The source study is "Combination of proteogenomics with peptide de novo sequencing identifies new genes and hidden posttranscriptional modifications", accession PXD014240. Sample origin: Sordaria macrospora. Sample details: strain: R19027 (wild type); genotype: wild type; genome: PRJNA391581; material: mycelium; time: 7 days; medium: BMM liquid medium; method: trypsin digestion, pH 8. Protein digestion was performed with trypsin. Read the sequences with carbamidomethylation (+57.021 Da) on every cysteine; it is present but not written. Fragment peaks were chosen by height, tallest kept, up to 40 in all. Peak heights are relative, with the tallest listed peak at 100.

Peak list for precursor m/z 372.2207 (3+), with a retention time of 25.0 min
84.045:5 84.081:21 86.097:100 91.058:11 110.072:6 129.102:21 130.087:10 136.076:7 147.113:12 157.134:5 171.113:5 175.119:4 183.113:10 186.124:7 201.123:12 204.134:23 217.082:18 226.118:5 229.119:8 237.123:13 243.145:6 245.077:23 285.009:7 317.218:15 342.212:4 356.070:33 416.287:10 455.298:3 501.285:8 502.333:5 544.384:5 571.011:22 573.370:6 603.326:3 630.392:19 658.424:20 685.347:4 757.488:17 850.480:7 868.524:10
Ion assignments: imm E-H2O = 84.05; imm K-NH3 = 84.08; imm L/I = 86.10; y1-H2O = 129.10; y1-NH3 = 130.09; y1 = 147.11; internal LG = 171.11; y2-H2O = 186.12; a2 = 201.12; y2 = 204.13; internal DE-CO = 217.08; b2 = 229.12; internal NK = 243.15; internal DE = 245.08; y3 = 317.22; internal VNK = 342.21; y4 = 416.29; internal NKVL = 455.30; y9++ = 501.29; y5 = 544.38; y6 = 658.42; y7 = 757.49; y8-H2O = 868.52
Candidate: LDEVNKVLGK
Posterior probability: 0.99
Also possible: none
Modified residues: none
Elemental formula: C49H87N13O16
Mass error: +0.8 ppm
Explained intensity: 69%
Bonds covered: 9 of 9
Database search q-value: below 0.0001
Species: Sordaria macrospora
Neutral mass: 1113.640 Da
Residues the ladder does not order: none